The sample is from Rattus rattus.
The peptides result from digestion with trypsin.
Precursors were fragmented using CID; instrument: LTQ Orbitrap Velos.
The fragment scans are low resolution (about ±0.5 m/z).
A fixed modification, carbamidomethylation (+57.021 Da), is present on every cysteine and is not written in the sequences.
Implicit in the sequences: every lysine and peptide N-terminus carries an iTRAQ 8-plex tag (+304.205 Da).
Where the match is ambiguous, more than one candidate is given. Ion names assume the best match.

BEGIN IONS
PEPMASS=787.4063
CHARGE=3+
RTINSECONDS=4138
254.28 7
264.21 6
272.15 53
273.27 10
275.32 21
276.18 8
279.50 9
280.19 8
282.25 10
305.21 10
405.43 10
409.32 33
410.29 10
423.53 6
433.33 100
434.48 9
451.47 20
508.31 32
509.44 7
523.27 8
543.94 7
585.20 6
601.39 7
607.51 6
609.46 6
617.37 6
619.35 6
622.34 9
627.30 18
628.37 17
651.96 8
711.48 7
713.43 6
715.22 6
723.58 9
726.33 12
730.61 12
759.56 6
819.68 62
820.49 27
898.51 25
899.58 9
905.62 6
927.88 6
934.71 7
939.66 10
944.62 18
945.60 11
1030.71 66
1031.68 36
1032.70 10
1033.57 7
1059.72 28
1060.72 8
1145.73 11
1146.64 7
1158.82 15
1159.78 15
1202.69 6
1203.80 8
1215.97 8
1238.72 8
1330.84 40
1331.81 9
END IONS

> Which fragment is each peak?
y3 = 409.32, y4 = 508.31, y5 = 607.51, y7 = 819.68, y9 = 1030.71, y10 = 1145.73, y11 = 1202.69, b1 = 433.33, b3 = 617.37, b4 = 730.61, b6 = 944.62, b7 = 1059.72, b8 = 1158.82, b10 = 1330.84, a1 = 405.43, y3 iso1 = 410.29, b1 iso1 = 434.48, y4 iso1 = 509.44, y7 iso1 = 820.49, b6 iso1 = 945.60, y9 iso1 = 1031.68, b7 iso1 = 1060.72, y10 iso1 = 1146.64, b10 iso1 = 1331.81

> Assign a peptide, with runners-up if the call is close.
QPSLDVDVGDPNPDVVSFR
ID confidence: 0.99

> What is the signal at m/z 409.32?
m/z 409.32 is assigned as y3, that is, the last 3 residues (SFR), charge 1+.

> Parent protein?
Dual specificity calcium/calmodulin-dependent 3',5'-cyclic nucleotide phosphodiesterase 1B (Pde1b, Q01066, Rattus norvegicus), residues 463 to 481.

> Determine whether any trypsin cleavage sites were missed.
Zero missed sites.

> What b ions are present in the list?
b1, b3, b4, b6, b7, b8 and b10.